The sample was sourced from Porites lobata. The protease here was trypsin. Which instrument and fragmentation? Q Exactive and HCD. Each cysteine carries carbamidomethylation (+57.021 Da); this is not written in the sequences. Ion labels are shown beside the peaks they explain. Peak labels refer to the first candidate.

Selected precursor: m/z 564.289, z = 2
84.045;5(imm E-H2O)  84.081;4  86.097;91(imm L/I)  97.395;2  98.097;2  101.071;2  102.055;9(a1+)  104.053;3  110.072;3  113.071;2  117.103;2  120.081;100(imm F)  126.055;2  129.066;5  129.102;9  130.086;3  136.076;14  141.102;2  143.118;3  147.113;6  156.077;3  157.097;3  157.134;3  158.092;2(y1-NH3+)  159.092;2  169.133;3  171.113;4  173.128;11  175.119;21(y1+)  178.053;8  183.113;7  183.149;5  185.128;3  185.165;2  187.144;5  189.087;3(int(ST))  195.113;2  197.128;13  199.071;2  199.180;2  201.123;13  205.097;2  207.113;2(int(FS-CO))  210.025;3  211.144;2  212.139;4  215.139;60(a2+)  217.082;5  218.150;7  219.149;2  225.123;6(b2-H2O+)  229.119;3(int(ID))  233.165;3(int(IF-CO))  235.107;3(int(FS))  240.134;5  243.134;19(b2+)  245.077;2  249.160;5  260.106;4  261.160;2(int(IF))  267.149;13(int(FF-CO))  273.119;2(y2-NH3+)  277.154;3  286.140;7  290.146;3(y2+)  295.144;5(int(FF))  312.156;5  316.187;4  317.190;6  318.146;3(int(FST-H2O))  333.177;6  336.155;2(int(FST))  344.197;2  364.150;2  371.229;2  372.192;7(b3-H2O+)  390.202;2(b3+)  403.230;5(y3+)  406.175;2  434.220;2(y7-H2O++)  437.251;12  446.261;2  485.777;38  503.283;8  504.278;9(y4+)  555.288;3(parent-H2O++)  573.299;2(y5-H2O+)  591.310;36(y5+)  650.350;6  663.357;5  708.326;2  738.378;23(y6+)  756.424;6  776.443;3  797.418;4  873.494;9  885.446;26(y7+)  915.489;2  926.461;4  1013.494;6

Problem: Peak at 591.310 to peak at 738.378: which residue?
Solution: Difference 147.068, in line with phenylalanine (F) (residue mass 147.068).

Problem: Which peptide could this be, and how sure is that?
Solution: EIFFSTIDR
Certainty: confident
Looks chimeric with: ISEFFGIDAK, 2+, precursor 563.79. Ions: 147.113 -> y1+ | 201.123 -> b2+ | 218.150 -> y2+ | 333.177 -> y3+ | 446.261 -> y4+ | 503.283 -> y5+ | 650.350 -> y6+ | 797.418 -> y7+ | 926.461 -> y8+ | 1013.494 -> y9+